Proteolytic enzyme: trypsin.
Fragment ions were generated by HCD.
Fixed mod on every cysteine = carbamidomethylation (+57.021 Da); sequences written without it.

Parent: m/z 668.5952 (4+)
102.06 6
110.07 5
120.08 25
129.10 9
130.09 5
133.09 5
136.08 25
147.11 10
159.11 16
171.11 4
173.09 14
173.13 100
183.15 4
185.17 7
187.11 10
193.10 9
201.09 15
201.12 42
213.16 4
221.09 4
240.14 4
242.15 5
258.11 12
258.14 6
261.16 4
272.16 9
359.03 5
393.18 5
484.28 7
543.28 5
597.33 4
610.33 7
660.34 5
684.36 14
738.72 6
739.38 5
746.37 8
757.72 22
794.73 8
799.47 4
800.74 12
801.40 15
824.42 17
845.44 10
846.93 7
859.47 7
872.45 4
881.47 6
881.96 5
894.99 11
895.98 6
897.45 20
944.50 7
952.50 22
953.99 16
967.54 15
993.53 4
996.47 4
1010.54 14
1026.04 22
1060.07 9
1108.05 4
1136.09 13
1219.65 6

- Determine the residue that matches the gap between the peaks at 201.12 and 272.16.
  The two peaks differ by 71.04; this matches alanine (A), residue mass 71.04.

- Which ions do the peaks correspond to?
  102.06 = imm E | 120.08 = imm F | 129.10 = y1-H2O | 130.09 = y1-NH3 | 136.08 = imm Y | 147.11 = y1 | 173.09 = y3-NH3 2+ | 173.13 = a2 | 193.10 = internal-GY-CO | 201.09 = internal-AE | 201.12 = b2 | 221.09 = internal-GY | 258.11 = internal-AEG | 261.16 = y2 | 272.16 = b3 | 610.33 = y10 2+ | 684.36 = y18 3+ | 738.72 = y19 3+ | 757.72 = y20 3+ | 800.74 = y21 3+ | 824.42 = y22 3+ | 859.47 = y15 2+ | 894.99 = y16 2+ | 952.50 = y17 2+ | 1026.04 = y18 2+ | 1136.09 = y20 2+ | 1219.65 = y10

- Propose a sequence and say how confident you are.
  {"SLAEGYFDAAGRLTPEFSQRLTNK": "firm"}

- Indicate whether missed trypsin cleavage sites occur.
  Missed cleavages: 2; C-terminal to R12 and R20.